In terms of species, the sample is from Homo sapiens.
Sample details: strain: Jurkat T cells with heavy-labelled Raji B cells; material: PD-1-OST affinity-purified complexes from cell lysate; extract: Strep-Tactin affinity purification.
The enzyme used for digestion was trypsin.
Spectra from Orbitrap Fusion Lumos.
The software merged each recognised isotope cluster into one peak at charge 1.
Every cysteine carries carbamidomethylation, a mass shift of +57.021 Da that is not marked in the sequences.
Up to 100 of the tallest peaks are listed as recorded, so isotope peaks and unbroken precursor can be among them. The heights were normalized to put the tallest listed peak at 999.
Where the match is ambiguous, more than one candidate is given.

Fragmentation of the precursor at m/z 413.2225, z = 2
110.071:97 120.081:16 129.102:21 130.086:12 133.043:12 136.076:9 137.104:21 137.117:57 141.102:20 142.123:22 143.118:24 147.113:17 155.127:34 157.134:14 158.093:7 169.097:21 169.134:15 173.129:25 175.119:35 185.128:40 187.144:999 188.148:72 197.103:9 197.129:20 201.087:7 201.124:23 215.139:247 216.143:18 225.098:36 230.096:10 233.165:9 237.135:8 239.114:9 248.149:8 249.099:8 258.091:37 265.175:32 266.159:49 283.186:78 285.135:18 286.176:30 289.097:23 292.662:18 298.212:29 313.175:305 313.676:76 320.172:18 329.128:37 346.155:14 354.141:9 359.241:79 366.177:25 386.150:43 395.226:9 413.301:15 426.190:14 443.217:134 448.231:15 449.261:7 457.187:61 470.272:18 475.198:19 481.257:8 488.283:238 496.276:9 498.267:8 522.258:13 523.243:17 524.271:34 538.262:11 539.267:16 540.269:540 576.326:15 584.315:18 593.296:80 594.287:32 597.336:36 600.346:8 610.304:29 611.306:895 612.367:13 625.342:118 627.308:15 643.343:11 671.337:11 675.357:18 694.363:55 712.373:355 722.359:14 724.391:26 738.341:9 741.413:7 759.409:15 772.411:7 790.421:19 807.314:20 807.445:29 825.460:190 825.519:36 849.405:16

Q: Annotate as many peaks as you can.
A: imm. C(cam) = 133.043, y1-18 = 137.117, AP-28 internal = 141.102, y1 = 155.127, IA-28 internal = 157.134, AP internal = 169.097, IA internal = 185.128, a2 = 187.144, a2 iso1 = 188.148, b2-18 = 197.129, b2 = 215.139, b2 iso1 = 216.143, PC-28 internal = 230.096, PC internal = 258.091, y2-18 = 265.175, y2-17 = 266.159, y2 = 283.186, b3 = 286.176, CQ internal = 289.097, APC internal = 329.128, PCQ internal = 386.150, y3-17 = 426.190, y3 = 443.217, APCQ internal = 457.187, y4-18 = 522.258, y4-17 = 523.243, y4 = 540.269, y5 = 611.306, y6 = 724.391

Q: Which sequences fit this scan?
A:
1. TIAPCQK[Label:13C(6)15N(2)] 0.99